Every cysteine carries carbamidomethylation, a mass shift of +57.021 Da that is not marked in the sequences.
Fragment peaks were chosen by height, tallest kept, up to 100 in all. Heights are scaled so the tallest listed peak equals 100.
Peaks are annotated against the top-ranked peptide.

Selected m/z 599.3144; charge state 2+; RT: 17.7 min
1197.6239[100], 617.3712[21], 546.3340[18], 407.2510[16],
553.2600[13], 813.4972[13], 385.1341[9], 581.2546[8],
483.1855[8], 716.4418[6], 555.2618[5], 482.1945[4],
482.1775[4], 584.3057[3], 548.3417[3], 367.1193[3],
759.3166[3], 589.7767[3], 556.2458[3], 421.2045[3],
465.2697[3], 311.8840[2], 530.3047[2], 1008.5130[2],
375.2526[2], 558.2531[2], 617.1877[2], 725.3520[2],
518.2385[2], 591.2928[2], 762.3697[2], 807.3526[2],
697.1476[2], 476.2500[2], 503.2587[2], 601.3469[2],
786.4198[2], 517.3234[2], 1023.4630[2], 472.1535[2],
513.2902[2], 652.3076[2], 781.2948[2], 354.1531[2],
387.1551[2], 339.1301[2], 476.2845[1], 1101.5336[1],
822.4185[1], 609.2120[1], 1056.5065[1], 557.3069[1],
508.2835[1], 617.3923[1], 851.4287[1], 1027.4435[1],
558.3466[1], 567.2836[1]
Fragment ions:
y5 546.3340
y6 617.3712
y7 716.4418
y8 813.4972
y8 2+ 407.2510
y10 2+ 508.2835
b4 385.1341
b5 482.1945
b6 581.2546
b4-H2O 367.1193
b9-NH3 807.3526
b11-H2O 2+ 503.2587
a6 553.2600
precursor 1197.6239
ID: (-17.03)-QASDPVATAAKR, 90%
Modified residues: cyclisation to pyroglutamate on the N-terminus; Error: -0.6 ppm; Share of listed intensity explained: 70%; Cleavages seen: 5 of 11; From protein: Small ribosomal subunit protein uS2 (rpsB, B8GWS3); Order taken from the database: Q1-A2, S3-D4, T8-R12

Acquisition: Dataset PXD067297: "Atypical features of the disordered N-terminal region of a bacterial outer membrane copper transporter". The sample is from Caulobacter vibrioides NA1000. The sample: strain: NA1000; medium: PYE. The sample was digested using trypsin. The spectra were recorded on timsTOF Pro.